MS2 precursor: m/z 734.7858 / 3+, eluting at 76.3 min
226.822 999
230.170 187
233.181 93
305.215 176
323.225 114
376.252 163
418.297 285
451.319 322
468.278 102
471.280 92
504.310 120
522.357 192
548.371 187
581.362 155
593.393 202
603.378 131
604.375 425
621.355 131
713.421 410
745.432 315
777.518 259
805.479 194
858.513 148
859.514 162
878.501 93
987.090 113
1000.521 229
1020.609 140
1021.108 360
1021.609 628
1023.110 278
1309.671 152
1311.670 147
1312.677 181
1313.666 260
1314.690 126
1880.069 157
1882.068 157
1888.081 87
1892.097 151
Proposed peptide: [+304.2071]-AQQFVK[+304.2071]DALAAK[+304.2071]
Confidence: 0.99
Share of listed intensity explained: 29%; Protein match: Citrate synthase (citZ, Q6MQB4); Location: 246-257; Observed mass: 2201.336 Da; Residues whose order the peaks leave open: Q3-V5, K6-D7, A8-L9
What each peak is:
604.38 → a3
713.42 → b7++
451.32 → y1
777.52 → y5
593.39 → y3
805.48 → b9++
522.36 → y2
305.22 → intact tag
376.25 → b1
504.31 → b2
878.50 → b5

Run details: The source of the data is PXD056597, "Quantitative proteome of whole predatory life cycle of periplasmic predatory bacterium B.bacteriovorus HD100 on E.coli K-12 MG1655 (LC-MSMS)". The sample was taken from Bdellovibrio bacteriovorus HD100. Sample details: strain: HD100 and K-12 MG1655; material: cell pellet; genotype: wild type; medium: Ca/HEPES buffer. Proteolytic enzyme: trypsin. The instrument used was Orbitrap Fusion Lumos.